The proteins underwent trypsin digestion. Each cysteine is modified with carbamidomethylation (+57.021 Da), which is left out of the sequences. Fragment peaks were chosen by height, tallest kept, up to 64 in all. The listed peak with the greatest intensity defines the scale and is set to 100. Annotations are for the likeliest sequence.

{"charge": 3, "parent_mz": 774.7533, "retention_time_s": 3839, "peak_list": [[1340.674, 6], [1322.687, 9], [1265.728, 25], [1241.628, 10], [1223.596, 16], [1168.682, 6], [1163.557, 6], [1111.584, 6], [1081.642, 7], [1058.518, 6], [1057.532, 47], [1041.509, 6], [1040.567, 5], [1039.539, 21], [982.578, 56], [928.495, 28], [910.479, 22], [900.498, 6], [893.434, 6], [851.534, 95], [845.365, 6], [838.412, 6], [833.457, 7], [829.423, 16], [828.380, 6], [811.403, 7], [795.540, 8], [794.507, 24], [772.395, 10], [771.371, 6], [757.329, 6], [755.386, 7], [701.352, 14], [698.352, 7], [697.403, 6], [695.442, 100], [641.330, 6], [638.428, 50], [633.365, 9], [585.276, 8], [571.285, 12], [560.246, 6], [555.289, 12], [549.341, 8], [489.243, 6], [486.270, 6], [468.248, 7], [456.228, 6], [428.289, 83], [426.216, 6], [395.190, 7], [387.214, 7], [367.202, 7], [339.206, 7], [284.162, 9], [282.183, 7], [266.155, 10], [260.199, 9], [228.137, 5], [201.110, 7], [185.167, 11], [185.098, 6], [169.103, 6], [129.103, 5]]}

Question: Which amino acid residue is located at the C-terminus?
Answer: Lysine (K).

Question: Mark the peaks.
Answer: 260.199: y2 +IK, 428.289: y4 +PA, 638.428: y6 +PI, 695.442: y7 +G, 794.507: y8 +V, 851.534: y9 +G, 982.578: y10 +M, 1081.642: y11 +V, 1168.682: y12 +S, 1265.728: y13 +P, 633.365: y13++, 486.270: b4, 701.352: b6 +SQ, 772.395: b7 +A, 829.423: b8 +G, 928.495: b9 +V, 1057.532: b10 +E, 1241.628: b12 +PS, 1340.674: b13 +V, 129.103: y1-H2O, 282.183: b3-H2O, 555.289: b5-H2O, 755.386: b7-NH3, 811.403: b8-H2O, 910.479: b9-H2O, 1039.539: b10-H2O, 1223.596: b12-H2O, 1322.687: b13-H2O, 185.167: a2, 900.498: a9, 228.137: internal AGV, 284.162: internal PSV

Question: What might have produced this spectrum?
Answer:
1. IVSWSQAGVEPSVMGVGPIPAIK | 0.99